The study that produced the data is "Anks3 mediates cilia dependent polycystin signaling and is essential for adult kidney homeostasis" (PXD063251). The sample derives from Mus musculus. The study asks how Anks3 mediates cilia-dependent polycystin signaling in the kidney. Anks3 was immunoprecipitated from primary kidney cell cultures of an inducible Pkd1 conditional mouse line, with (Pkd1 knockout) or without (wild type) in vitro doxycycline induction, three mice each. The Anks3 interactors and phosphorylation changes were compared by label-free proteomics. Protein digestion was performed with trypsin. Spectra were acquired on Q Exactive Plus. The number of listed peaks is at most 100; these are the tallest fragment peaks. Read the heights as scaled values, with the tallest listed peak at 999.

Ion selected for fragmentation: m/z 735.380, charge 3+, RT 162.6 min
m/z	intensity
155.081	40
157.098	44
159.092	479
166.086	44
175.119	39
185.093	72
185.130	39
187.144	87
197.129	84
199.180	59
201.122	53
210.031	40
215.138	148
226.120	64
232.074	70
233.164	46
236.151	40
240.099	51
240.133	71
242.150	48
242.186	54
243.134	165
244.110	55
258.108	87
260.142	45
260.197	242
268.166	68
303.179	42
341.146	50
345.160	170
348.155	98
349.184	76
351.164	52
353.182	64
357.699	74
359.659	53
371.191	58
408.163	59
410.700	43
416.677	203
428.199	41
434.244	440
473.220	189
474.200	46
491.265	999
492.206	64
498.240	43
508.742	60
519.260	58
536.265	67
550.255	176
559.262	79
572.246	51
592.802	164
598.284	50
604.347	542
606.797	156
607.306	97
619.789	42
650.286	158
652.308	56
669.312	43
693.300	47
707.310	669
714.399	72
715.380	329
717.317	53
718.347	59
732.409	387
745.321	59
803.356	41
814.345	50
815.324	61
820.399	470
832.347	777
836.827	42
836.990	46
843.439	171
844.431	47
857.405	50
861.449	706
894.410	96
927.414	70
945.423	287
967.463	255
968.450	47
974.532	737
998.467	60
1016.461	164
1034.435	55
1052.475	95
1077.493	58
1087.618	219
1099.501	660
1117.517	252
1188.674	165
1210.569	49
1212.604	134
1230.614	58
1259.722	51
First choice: SPYSGPQDLATLLEQIGC[+71.0371]LK, fairly high
Theoretical neutral mass: 2203.1195 Da
Share of listed intensity explained: 64%
Source protein: Ankyrin repeat and SAM domain-containing protein 3 (Anks3, Q9CZK6)
Location: 421-440
Organism: Mus musculus
Neutral mass: 2203.118 Da
Stretches of unproven order: S1-P2, S4-G5, P6-Q7, L19-K20
Assigned peaks: int. GP at 155.081; a(2) at 157.098; b(2) at 185.093; int. LA at 185.130; int. TL-CO at 187.144; int. TL-H2O at 197.129; int. TL at 215.138; int. PQ at 226.120; int. GC[+71.0371] at 232.074; int. EQ-H2O at 240.099; int. QI at 242.150; y(2)-H2O at 242.186; int. LE at 243.134; int. EQ at 258.108; y(2) at 260.197; int. PQD at 341.146; int. IGC[+71.0371] at 345.160; b(3) at 348.155; int. LEQ-H2O at 353.182; int. LEQ at 371.191; y(3) at 434.244; int. QIGC[+71.0371] at 473.220; b(5)-H2O at 474.200; y(4) at 491.265; b(5) at 492.206; y(5) at 604.347; y(6)-NH3 at 715.380; b(7) at 717.317; y(6) at 732.409; b(8)-H2O at 814.345; b(8)-NH3 at 815.324; b(8) at 832.347; y(7)-H2O at 843.439; y(7)-NH3 at 844.431; y(7) at 861.449; b(9)-H2O at 927.414; b(9) at 945.423; y(8) at 974.532; b(10)-H2O at 998.467; b(10) at 1016.461; y(9) at 1087.618; b(11)-H2O at 1099.501; b(11) at 1117.517; y(10) at 1188.674; b(12)-H2O at 1212.604; b(12) at 1230.614